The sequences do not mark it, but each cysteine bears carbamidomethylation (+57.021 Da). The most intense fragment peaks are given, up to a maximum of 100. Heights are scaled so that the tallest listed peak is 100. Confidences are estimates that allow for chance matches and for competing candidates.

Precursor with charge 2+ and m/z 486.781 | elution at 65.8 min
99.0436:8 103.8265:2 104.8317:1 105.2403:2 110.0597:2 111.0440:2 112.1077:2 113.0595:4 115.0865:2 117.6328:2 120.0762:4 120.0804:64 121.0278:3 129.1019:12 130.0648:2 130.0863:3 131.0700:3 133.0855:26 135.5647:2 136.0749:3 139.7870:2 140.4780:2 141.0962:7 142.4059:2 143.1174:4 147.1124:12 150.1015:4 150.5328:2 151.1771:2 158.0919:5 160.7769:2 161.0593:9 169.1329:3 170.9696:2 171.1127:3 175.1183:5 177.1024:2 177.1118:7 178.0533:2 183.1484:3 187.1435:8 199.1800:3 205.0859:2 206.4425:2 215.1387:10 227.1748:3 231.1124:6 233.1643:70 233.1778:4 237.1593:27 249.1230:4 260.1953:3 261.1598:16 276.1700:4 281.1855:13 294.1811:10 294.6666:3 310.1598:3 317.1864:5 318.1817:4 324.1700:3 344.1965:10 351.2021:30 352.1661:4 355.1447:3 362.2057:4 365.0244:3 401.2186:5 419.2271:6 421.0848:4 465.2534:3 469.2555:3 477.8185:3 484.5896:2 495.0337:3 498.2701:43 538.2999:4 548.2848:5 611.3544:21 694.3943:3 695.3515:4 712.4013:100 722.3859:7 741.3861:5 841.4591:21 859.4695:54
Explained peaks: y(1)+ (147.1124) | y(2)+ (294.1811) | y(3)+ (351.2021) | y(4)+ (498.2701) | y(5)+ (611.3544) | y(6)+ (712.4013) | y(7)+ (859.4695) | b(2)+ (261.1598) | b(3)+ (362.2057) | y(1)-H2O+ (129.1019) | y(1)-NH3+ (130.0863) | y(2)-H2O+ (276.1700) | y(6)-H2O+ (694.3943) | y(7)-H2O+ (841.4591) | b(3)-H2O+ (344.1965) | a(2)+ (233.1643) | int TL-CO (187.1435) | int TL (215.1387) | int FT-H2O (231.1124) | int FT (249.1230) | int LFG (318.1817) | int FGF (352.1661) | int TLFG (419.2271) | immonium F (120.0804)
Interpretation: IFTLFGFK
Chance of being right: 99%
PTMs: none
Elemental formula: C51H73N9O10
Explained intensity: 66%
Bonds covered: 7 of 7
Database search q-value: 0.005
Source protein: protein-serine/threonine phosphatase (PpD3, Q9VH81)
Neutral mass: 971.547 Da
Residues the ladder does not order: none

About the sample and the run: Sample organism: Drosophila melanogaster. The sample: material: ovary; extract: streptavidin-enriched biotinylated peptides. Protease: trypsin. Note that the data were acquired on Orbitrap Eclipse with HCD fragmentation.